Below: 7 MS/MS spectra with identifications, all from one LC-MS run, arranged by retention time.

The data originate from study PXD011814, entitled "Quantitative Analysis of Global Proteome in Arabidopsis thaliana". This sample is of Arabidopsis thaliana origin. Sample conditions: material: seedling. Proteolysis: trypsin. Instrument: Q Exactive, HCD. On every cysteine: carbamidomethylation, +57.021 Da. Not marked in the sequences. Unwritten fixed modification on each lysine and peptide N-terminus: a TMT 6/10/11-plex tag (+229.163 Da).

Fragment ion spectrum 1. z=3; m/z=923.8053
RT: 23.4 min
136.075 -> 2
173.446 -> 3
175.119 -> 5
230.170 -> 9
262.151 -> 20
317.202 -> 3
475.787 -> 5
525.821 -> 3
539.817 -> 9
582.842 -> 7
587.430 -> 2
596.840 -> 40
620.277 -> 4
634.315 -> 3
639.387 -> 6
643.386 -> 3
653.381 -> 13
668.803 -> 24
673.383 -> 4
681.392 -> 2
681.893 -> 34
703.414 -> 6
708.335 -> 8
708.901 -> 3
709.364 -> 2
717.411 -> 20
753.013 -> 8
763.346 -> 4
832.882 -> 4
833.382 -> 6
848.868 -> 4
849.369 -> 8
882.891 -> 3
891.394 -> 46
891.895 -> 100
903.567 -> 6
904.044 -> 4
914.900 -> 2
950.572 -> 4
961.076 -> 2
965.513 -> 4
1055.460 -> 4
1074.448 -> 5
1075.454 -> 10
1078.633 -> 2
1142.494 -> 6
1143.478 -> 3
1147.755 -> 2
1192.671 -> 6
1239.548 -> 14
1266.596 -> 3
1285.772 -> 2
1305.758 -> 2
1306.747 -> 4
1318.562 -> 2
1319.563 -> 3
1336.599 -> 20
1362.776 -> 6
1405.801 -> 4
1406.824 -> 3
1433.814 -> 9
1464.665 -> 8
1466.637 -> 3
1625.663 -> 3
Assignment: KFSEQNIGAPPSYEEAVSDSR
Certainty: 99%
Monoisotopic mass: 2768.4023 Da | Precursor error: -3.0 ppm | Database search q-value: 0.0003 | Observed mass: 2768.394 Da | Order taken from the database: F2-E4, Y13-E15, A16-D19
Ion assignments:
136.075 -> 2 (Imm-Y)
173.446 -> 3 (?)
175.119 -> 5 (y1)
230.170 -> 9 (whole tag)
262.151 -> 20 (y2)
317.202 -> 3 (?)
475.787 -> 5 (b4²⁺)
525.821 -> 3 (?)
539.817 -> 9 (b5²⁺)
582.842 -> 7 (?)
587.430 -> 2 (b1)
596.840 -> 40 (b6²⁺)
620.277 -> 4 (y11²⁺)
634.315 -> 3 (y6)
639.387 -> 6 (?)
643.386 -> 3 (?)
653.381 -> 13 (b7²⁺)
668.803 -> 24 (y12²⁺)
673.383 -> 4 (b8-NH3²⁺)
681.392 -> 2 (?)
681.893 -> 34 (b8²⁺)
703.414 -> 6 (?)
708.335 -> 8 (?)
708.901 -> 3 (b9-NH3²⁺)
709.364 -> 2 (?)
717.411 -> 20 (b9²⁺)
753.013 -> 8 (?)
763.346 -> 4 (?)
832.882 -> 4 (?)
833.382 -> 6 (?)
848.868 -> 4 (?)
849.369 -> 8 (?)
882.891 -> 3 (?)
891.394 -> 46 (?)
891.895 -> 100 (?)
903.567 -> 6 (?)
904.044 -> 4 (?)
914.900 -> 2 (?)
950.572 -> 4 (b4)
961.076 -> 2 (?)
965.513 -> 4 (?)
1055.460 -> 4 (y9)
1074.448 -> 5 (?)
1075.454 -> 10 (?)
1078.633 -> 2 (b5)
1142.494 -> 6 (y10)
1143.478 -> 3 (?)
1147.755 -> 2 (?)
1192.671 -> 6 (b6)
1239.548 -> 14 (y11)
1266.596 -> 3 (?)
1285.772 -> 2 (?)
1305.758 -> 2 (b7)
1306.747 -> 4 (?)
1318.562 -> 2 (?)
1319.563 -> 3 (y12-NH3)
1336.599 -> 20 (y12)
1362.776 -> 6 (b8)
1405.801 -> 4 (?)
1406.824 -> 3 (?)
1433.814 -> 9 (b9)
1464.665 -> 8 (y14)
1466.637 -> 3 (?)
1625.663 -> 3 (?)

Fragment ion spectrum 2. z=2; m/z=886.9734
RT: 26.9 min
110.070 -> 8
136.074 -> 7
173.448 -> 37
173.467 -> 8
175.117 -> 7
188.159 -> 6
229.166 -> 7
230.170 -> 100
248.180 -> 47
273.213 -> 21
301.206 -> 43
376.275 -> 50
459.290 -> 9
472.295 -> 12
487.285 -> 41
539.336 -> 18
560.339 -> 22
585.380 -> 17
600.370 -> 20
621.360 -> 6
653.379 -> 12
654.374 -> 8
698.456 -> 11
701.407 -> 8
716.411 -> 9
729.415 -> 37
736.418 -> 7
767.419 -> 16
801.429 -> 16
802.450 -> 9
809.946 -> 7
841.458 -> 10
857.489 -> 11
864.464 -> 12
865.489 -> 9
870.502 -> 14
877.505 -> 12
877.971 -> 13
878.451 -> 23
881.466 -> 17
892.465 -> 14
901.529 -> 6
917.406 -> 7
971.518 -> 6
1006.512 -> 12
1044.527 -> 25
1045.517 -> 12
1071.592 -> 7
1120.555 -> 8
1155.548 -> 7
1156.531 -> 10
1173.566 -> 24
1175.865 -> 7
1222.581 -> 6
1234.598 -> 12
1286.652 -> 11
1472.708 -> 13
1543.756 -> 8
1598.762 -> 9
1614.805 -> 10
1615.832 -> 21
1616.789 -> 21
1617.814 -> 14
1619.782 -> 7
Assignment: AWIEYNNNYK
Certainty: 99%
Monoisotopic mass: 1771.9299 Da | Precursor error: +1.3 ppm | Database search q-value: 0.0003 | Observed mass: 1771.932 Da | Order taken from the database: none
Ion assignments:
110.070 -> 8 (?)
136.074 -> 7 (Imm-Y)
173.448 -> 37 (?)
173.467 -> 8 (?)
175.117 -> 7 (?)
188.159 -> 6 (?)
229.166 -> 7 (?)
230.170 -> 100 (whole tag)
248.180 -> 47 (?)
273.213 -> 21 (a1)
301.206 -> 43 (b1)
376.275 -> 50 (y1)
459.290 -> 9 (a2)
472.295 -> 12 (?)
487.285 -> 41 (b2)
539.336 -> 18 (y2)
560.339 -> 22 (?)
585.380 -> 17 (?)
600.370 -> 20 (b3)
621.360 -> 6 (?)
653.379 -> 12 (y3)
654.374 -> 8 (?)
698.456 -> 11 (?)
701.407 -> 8 (?)
716.411 -> 9 (?)
729.415 -> 37 (b4)
736.418 -> 7 (?)
767.419 -> 16 (y4)
801.429 -> 16 (?)
802.450 -> 9 (?)
809.946 -> 7 (?)
841.458 -> 10 (?)
857.489 -> 11 (?)
864.464 -> 12 (?)
865.489 -> 9 (?)
870.502 -> 14 (?)
877.505 -> 12 (?)
877.971 -> 13 (p-H2O²⁺)
878.451 -> 23 (p-NH3²⁺)
881.466 -> 17 (y5)
892.465 -> 14 (b5)
901.529 -> 6 (?)
917.406 -> 7 (?)
971.518 -> 6 (?)
1006.512 -> 12 (b6)
1044.527 -> 25 (y6)
1045.517 -> 12 (?)
1071.592 -> 7 (?)
1120.555 -> 8 (b7)
1155.548 -> 7 (y7-H2O)
1156.531 -> 10 (y7-NH3)
1173.566 -> 24 (y7)
1175.865 -> 7 (?)
1222.581 -> 6 (?)
1234.598 -> 12 (b8)
1286.652 -> 11 (y8)
1472.708 -> 13 (?)
1543.756 -> 8 (?)
1598.762 -> 9 (?)
1614.805 -> 10 (?)
1615.832 -> 21 (?)
1616.789 -> 21 (?)
1617.814 -> 14 (?)
1619.782 -> 7 (?)

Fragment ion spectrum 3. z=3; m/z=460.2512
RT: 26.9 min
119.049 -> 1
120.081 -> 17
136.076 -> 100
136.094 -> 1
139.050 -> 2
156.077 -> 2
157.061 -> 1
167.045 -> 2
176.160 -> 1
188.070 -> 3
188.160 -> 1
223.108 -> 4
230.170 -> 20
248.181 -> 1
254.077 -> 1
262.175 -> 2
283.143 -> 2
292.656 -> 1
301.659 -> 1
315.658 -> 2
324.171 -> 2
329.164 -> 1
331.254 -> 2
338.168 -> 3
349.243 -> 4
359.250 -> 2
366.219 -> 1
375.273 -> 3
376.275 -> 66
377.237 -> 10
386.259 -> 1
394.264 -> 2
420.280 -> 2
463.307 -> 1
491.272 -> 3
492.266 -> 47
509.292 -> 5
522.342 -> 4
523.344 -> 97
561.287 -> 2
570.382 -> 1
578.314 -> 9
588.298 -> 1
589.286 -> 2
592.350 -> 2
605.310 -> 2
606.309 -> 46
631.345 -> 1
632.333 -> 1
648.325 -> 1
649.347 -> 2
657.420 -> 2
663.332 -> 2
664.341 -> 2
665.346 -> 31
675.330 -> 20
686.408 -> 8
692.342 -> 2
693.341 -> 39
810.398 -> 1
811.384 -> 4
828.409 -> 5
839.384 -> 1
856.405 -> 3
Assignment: FDNSYFK
Certainty: 99%
Monoisotopic mass: 1377.7334 Da | Precursor error: -1.2 ppm | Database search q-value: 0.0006 | Observed mass: 1377.732 Da | Order taken from the database: none
Ion assignments:
119.049 -> 1 (?)
120.081 -> 17 (Imm-F)
136.076 -> 100 (Imm-Y)
136.094 -> 1 (?)
139.050 -> 2 (?)
156.077 -> 2 (?)
157.061 -> 1 (?)
167.045 -> 2 (?)
176.160 -> 1 (?)
188.070 -> 3 (?)
188.160 -> 1 (?)
223.108 -> 4 (?)
230.170 -> 20 (whole tag)
248.181 -> 1 (?)
254.077 -> 1 (?)
262.175 -> 2 (y2²⁺)
283.143 -> 2 (?)
292.656 -> 1 (?)
301.659 -> 1 (?)
315.658 -> 2 (?)
324.171 -> 2 (?)
329.164 -> 1 (?)
331.254 -> 2 (?)
338.168 -> 3 (?)
349.243 -> 4 (a1)
359.250 -> 2 (y1-NH3)
366.219 -> 1 (?)
375.273 -> 3 (?)
376.275 -> 66 (y1)
377.237 -> 10 (b1)
386.259 -> 1 (?)
394.264 -> 2 (?)
420.280 -> 2 (?)
463.307 -> 1 (?)
491.272 -> 3 (?)
492.266 -> 47 (b2)
509.292 -> 5 (?)
522.342 -> 4 (?)
523.344 -> 97 (y2)
561.287 -> 2 (?)
570.382 -> 1 (?)
578.314 -> 9 (a3)
588.298 -> 1 (b3-H2O)
589.286 -> 2 (b3-NH3)
592.350 -> 2 (?)
605.310 -> 2 (?)
606.309 -> 46 (b3)
631.345 -> 1 (?)
632.333 -> 1 (?)
648.325 -> 1 (?)
649.347 -> 2 (?)
657.420 -> 2 (?)
663.332 -> 2 (?)
664.341 -> 2 (?)
665.346 -> 31 (a4)
675.330 -> 20 (b4-H2O)
686.408 -> 8 (y3)
692.342 -> 2 (?)
693.341 -> 39 (b4)
810.398 -> 1 (?)
811.384 -> 4 (?)
828.409 -> 5 (a5)
839.384 -> 1 (b5-NH3)
856.405 -> 3 (b5)

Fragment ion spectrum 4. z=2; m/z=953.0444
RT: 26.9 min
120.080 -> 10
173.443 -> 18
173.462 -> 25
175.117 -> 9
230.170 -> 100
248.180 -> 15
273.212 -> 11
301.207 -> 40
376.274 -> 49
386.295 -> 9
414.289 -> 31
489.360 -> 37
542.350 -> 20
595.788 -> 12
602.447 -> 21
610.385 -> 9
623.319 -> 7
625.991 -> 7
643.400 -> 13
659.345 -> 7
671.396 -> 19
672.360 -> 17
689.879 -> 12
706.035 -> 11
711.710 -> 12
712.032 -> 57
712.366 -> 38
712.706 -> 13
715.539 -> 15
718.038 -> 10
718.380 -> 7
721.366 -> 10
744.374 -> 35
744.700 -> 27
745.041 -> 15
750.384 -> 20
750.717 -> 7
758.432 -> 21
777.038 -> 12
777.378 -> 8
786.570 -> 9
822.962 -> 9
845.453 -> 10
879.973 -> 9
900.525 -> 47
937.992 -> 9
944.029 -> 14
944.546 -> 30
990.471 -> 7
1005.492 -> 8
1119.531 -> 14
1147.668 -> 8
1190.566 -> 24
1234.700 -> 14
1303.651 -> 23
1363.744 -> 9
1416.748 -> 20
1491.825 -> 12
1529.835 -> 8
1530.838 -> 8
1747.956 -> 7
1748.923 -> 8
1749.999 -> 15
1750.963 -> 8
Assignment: AIQESSCNALLLK
Certainty: 99%
Monoisotopic mass: 1904.0807 Da | Precursor error: -3.4 ppm | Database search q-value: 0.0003 | Observed mass: 1904.074 Da | Order taken from the database: none
Ion assignments:
120.080 -> 10 (?)
173.443 -> 18 (?)
173.462 -> 25 (?)
175.117 -> 9 (?)
230.170 -> 100 (whole tag)
248.180 -> 15 (?)
273.212 -> 11 (a1)
301.207 -> 40 (b1)
376.274 -> 49 (y1)
386.295 -> 9 (a2)
414.289 -> 31 (b2)
489.360 -> 37 (y2)
542.350 -> 20 (b3)
595.788 -> 12 (?)
602.447 -> 21 (y3)
610.385 -> 9 (?)
623.319 -> 7 (?)
625.991 -> 7 (?)
643.400 -> 13 (a4)
659.345 -> 7 (?)
671.396 -> 19 (b4)
672.360 -> 17 (?)
689.879 -> 12 (?)
706.035 -> 11 (?)
711.710 -> 12 (?)
712.032 -> 57 (?)
712.366 -> 38 (?)
712.706 -> 13 (?)
715.539 -> 15 (y4)
718.038 -> 10 (?)
718.380 -> 7 (?)
721.366 -> 10 (?)
744.374 -> 35 (?)
744.700 -> 27 (?)
745.041 -> 15 (?)
750.384 -> 20 (?)
750.717 -> 7 (?)
758.432 -> 21 (b5)
777.038 -> 12 (?)
777.378 -> 8 (?)
786.570 -> 9 (y5)
822.962 -> 9 (?)
845.453 -> 10 (b6)
879.973 -> 9 (?)
900.525 -> 47 (?)
937.992 -> 9 (?)
944.029 -> 14 (p-H2O²⁺)
944.546 -> 30 (p-NH3²⁺)
990.471 -> 7 (?)
1005.492 -> 8 (b7)
1119.531 -> 14 (b8)
1147.668 -> 8 (y8)
1190.566 -> 24 (b9)
1234.700 -> 14 (y9)
1303.651 -> 23 (b10)
1363.744 -> 9 (y10)
1416.748 -> 20 (b11)
1491.825 -> 12 (y11)
1529.835 -> 8 (b12)
1530.838 -> 8 (b12 13C)
1747.956 -> 7 (?)
1748.923 -> 8 (?)
1749.999 -> 15 (?)
1750.963 -> 8 (?)

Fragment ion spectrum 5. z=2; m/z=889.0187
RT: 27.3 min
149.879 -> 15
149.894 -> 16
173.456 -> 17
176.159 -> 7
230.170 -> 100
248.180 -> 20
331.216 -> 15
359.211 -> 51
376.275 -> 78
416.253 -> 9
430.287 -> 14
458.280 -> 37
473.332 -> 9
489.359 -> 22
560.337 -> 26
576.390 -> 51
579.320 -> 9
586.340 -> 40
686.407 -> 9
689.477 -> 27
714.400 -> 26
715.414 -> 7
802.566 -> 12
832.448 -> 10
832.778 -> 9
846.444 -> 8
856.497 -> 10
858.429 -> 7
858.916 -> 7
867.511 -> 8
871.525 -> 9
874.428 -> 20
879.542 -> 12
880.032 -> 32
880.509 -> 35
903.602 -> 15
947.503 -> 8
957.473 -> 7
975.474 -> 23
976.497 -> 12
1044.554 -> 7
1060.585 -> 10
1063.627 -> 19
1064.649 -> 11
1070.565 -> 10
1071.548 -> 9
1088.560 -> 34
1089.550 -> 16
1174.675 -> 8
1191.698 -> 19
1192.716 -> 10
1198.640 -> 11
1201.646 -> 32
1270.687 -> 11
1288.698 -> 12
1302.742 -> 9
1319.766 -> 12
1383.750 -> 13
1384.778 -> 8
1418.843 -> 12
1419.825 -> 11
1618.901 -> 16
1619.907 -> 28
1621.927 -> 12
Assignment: EVQQCTLLSIK
Certainty: 99%
Monoisotopic mass: 1776.0221 Da | Precursor error: +0.4 ppm | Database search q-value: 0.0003 | Observed mass: 1776.023 Da | Order taken from the database: none
Ion assignments:
149.879 -> 15 (?)
149.894 -> 16 (?)
173.456 -> 17 (?)
176.159 -> 7 (?)
230.170 -> 100 (whole tag)
248.180 -> 20 (?)
331.216 -> 15 (a1)
359.211 -> 51 (b1)
376.275 -> 78 (y1)
416.253 -> 9 (?)
430.287 -> 14 (a2)
458.280 -> 37 (b2)
473.332 -> 9 (?)
489.359 -> 22 (y2)
560.337 -> 26 (?)
576.390 -> 51 (y3)
579.320 -> 9 (?)
586.340 -> 40 (b3)
686.407 -> 9 (a4)
689.477 -> 27 (y4)
714.400 -> 26 (b4)
715.414 -> 7 (?)
802.566 -> 12 (y5)
832.448 -> 10 (?)
832.778 -> 9 (?)
846.444 -> 8 (?)
856.497 -> 10 (?)
858.429 -> 7 (?)
858.916 -> 7 (?)
867.511 -> 8 (?)
871.525 -> 9 (?)
874.428 -> 20 (b5)
879.542 -> 12 (?)
880.032 -> 32 (?)
880.509 -> 35 (p-NH3²⁺)
903.602 -> 15 (y6)
947.503 -> 8 (?)
957.473 -> 7 (b6-H2O)
975.474 -> 23 (b6)
976.497 -> 12 (?)
1044.554 -> 7 (?)
1060.585 -> 10 (?)
1063.627 -> 19 (y7)
1064.649 -> 11 (?)
1070.565 -> 10 (b7-H2O)
1071.548 -> 9 (b7-NH3)
1088.560 -> 34 (b7)
1089.550 -> 16 (?)
1174.675 -> 8 (y8-NH3)
1191.698 -> 19 (y8)
1192.716 -> 10 (?)
1198.640 -> 11 (?)
1201.646 -> 32 (b8)
1270.687 -> 11 (?)
1288.698 -> 12 (?)
1302.742 -> 9 (y9-NH3)
1319.766 -> 12 (y9)
1383.750 -> 13 (b10-H2O)
1384.778 -> 8 (?)
1418.843 -> 12 (y10)
1419.825 -> 11 (?)
1618.901 -> 16 (?)
1619.907 -> 28 (?)
1621.927 -> 12 (?)

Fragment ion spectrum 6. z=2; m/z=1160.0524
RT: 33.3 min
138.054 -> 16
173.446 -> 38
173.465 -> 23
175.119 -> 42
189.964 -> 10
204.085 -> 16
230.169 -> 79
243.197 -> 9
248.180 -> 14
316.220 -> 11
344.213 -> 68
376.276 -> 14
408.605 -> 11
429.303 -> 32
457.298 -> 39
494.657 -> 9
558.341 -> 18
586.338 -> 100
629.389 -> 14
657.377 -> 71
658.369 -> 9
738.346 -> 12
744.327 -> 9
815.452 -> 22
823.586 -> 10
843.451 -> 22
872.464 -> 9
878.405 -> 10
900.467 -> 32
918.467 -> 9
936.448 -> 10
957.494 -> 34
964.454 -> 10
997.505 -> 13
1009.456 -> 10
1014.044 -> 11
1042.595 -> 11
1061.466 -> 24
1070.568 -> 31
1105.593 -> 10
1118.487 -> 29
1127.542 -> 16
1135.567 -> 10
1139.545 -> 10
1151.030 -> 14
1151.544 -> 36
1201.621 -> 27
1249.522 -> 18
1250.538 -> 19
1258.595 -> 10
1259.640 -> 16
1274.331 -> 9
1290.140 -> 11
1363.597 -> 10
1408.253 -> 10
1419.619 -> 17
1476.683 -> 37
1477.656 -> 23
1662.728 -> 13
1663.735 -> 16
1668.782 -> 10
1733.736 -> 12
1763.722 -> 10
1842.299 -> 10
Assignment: NLEAWGGLMGPGYNYYER
Certainty: 99%
Monoisotopic mass: 2318.0993 Da | Precursor error: -3.9 ppm | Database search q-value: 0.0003 | Observed mass: 2318.090 Da | Order taken from the database: P11-Y13, N14-E17
Ion assignments:
138.054 -> 16 (?)
173.446 -> 38 (?)
173.465 -> 23 (?)
175.119 -> 42 (y1)
189.964 -> 10 (?)
204.085 -> 16 (?)
230.169 -> 79 (whole tag)
243.197 -> 9 (?)
248.180 -> 14 (?)
316.220 -> 11 (a1)
344.213 -> 68 (b1)
376.276 -> 14 (?)
408.605 -> 11 (?)
429.303 -> 32 (a2)
457.298 -> 39 (b2)
494.657 -> 9 (?)
558.341 -> 18 (a3)
586.338 -> 100 (b3)
629.389 -> 14 (?)
657.377 -> 71 (b4)
658.369 -> 9 (?)
738.346 -> 12 (?)
744.327 -> 9 (y5)
815.452 -> 22 (?)
823.586 -> 10 (?)
843.451 -> 22 (b5)
872.464 -> 9 (?)
878.405 -> 10 (?)
900.467 -> 32 (b6)
918.467 -> 9 (?)
936.448 -> 10 (?)
957.494 -> 34 (b7)
964.454 -> 10 (?)
997.505 -> 13 (?)
1009.456 -> 10 (?)
1014.044 -> 11 (?)
1042.595 -> 11 (?)
1061.466 -> 24 (y8)
1070.568 -> 31 (b8)
1105.593 -> 10 (?)
1118.487 -> 29 (y9)
1127.542 -> 16 (?)
1135.567 -> 10 (?)
1139.545 -> 10 (?)
1151.030 -> 14 (p-H2O²⁺)
1151.544 -> 36 (p-NH3²⁺)
1201.621 -> 27 (b9)
1249.522 -> 18 (y10)
1250.538 -> 19 (?)
1258.595 -> 10 (?)
1259.640 -> 16 (?)
1274.331 -> 9 (?)
1290.140 -> 11 (?)
1363.597 -> 10 (?)
1408.253 -> 10 (?)
1419.619 -> 17 (y12)
1476.683 -> 37 (?)
1477.656 -> 23 (?)
1662.728 -> 13 (y14)
1663.735 -> 16 (y14 13C)
1668.782 -> 10 (?)
1733.736 -> 12 (?)
1763.722 -> 10 (?)
1842.299 -> 10 (?)

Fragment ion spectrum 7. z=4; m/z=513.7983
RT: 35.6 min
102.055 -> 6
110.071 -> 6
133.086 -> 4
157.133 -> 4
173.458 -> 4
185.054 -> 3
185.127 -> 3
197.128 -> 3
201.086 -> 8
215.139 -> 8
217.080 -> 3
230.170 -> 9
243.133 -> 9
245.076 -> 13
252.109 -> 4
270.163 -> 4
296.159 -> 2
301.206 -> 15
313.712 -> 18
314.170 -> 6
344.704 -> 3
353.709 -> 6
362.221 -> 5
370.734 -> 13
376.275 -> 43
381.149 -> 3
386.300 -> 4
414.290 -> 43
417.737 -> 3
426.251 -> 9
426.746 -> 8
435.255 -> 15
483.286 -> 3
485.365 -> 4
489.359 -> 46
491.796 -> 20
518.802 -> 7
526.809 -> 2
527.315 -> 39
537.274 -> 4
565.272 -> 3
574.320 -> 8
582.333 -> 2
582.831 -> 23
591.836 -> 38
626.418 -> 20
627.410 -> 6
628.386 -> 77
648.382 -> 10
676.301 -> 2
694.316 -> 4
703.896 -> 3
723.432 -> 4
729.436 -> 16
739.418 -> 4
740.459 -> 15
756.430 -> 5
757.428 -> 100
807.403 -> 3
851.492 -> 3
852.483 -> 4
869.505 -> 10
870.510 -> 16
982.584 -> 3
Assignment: ALVDELEALENHLK
Certainty: 99%
Monoisotopic mass: 2051.1669 Da | Precursor error: -1.3 ppm | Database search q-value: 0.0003 | Observed mass: 2051.164 Da | Order taken from the database: V3-D4
Ion assignments:
102.055 -> 6 (Imm-E)
110.071 -> 6 (Imm-H)
133.086 -> 4 (?)
157.133 -> 4 (int. AL-CO)
173.458 -> 4 (?)
185.054 -> 3 (?)
185.127 -> 3 (int. AL)
197.128 -> 3 (?)
201.086 -> 8 (int. EA)
215.139 -> 8 (int. EL-CO)
217.080 -> 3 (int. DE-CO)
230.170 -> 9 (whole tag)
243.133 -> 9 (int. EL)
245.076 -> 13 (int. DE)
252.109 -> 4 (int. NH)
270.163 -> 4 (?)
296.159 -> 2 (int. LEA-H2O)
301.206 -> 15 (b1)
313.712 -> 18 (y3²⁺)
314.170 -> 6 (int. LEA)
344.704 -> 3 (?)
353.709 -> 6 (?)
362.221 -> 5 (y4-NH3²⁺)
370.734 -> 13 (y4²⁺)
376.275 -> 43 (y1)
381.149 -> 3 (int. ENH)
386.300 -> 4 (a2)
414.290 -> 43 (b2)
417.737 -> 3 (?)
426.251 -> 9 (y5-H2O²⁺)
426.746 -> 8 (y5-NH3²⁺)
435.255 -> 15 (y5²⁺)
483.286 -> 3 (y6-NH3²⁺)
485.365 -> 4 (a3)
489.359 -> 46 (y2)
491.796 -> 20 (y6²⁺)
518.802 -> 7 (y7-NH3²⁺)
526.809 -> 2 (?)
527.315 -> 39 (y7²⁺)
537.274 -> 4 (?)
565.272 -> 3 (?)
574.320 -> 8 (?)
582.333 -> 2 (?)
582.831 -> 23 (y8-H2O²⁺)
591.836 -> 38 (y8²⁺)
626.418 -> 20 (y3)
627.410 -> 6 (?)
628.386 -> 77 (b4)
648.382 -> 10 (y9²⁺)
676.301 -> 2 (?)
694.316 -> 4 (?)
703.896 -> 3 (y10-H2O²⁺)
723.432 -> 4 (y4-NH3)
729.436 -> 16 (a5)
739.418 -> 4 (b5-H2O)
740.459 -> 15 (y4)
756.430 -> 5 (?)
757.428 -> 100 (b5)
807.403 -> 3 (?)
851.492 -> 3 (y5-H2O)
852.483 -> 4 (y5-NH3)
869.505 -> 10 (y5)
870.510 -> 16 (b6)
982.584 -> 3 (y6)